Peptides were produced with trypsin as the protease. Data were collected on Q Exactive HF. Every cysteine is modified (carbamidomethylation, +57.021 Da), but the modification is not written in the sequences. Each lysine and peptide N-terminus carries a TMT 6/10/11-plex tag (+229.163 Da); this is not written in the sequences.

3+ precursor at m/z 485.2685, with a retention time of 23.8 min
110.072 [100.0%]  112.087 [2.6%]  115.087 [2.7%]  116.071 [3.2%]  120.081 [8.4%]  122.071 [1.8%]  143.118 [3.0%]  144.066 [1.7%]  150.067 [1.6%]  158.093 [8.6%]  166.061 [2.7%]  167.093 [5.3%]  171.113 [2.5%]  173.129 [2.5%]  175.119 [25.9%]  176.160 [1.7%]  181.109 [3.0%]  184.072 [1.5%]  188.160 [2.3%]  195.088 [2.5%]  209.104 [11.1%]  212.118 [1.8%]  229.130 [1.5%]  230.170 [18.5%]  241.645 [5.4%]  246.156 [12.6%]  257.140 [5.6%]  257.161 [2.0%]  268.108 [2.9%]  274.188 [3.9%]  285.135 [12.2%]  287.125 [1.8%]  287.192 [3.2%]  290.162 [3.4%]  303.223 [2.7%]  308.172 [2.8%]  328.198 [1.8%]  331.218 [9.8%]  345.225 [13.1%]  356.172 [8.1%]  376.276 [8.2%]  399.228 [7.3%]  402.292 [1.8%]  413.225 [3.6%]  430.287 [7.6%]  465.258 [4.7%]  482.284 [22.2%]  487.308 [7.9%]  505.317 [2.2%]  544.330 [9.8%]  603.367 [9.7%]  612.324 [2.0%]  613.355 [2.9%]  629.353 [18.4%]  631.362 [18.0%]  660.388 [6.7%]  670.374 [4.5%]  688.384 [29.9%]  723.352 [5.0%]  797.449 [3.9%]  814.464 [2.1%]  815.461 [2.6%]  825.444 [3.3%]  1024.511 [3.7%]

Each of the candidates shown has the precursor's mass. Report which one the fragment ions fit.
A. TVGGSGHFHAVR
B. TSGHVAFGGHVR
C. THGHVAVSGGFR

A
Count of matched b and y ions: 15 for A, 5 for B and 3 for C.

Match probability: 99%
Peak identities:
  110.072 imm(H)
  112.087 imm(R-NH3)
  120.081 imm(F)
  143.118 internal-AV-CO
  158.093 y1-NH3
  167.093 internal-GH-CO
  171.113 internal-AV
  175.119 y1
  181.109 internal-HA-CO
  195.088 internal-GH
  209.104 internal-HA
  230.170 intact tag
  241.645 y4 2+
  257.140 internal-HF-CO
  257.161 y2-NH3
  274.188 y2
  285.135 internal-HF
  303.223 a1
  308.172 internal-HAV
  328.198 y3-NH3
  331.218 b1
  345.225 y3
  356.172 internal-FHA
  402.292 a2
  413.225 b7 2+
  430.287 b2
  465.258 y4-NH3
  482.284 y4
  487.308 b3
  544.330 b4
  603.367 a5
  612.324 y5-NH3
  613.355 b5-H2O
  629.353 y5
  631.362 b5
  660.388 a6
  670.374 b6-H2O
  688.384 b6
  797.449 a7
  825.444 b7
  1024.511 y10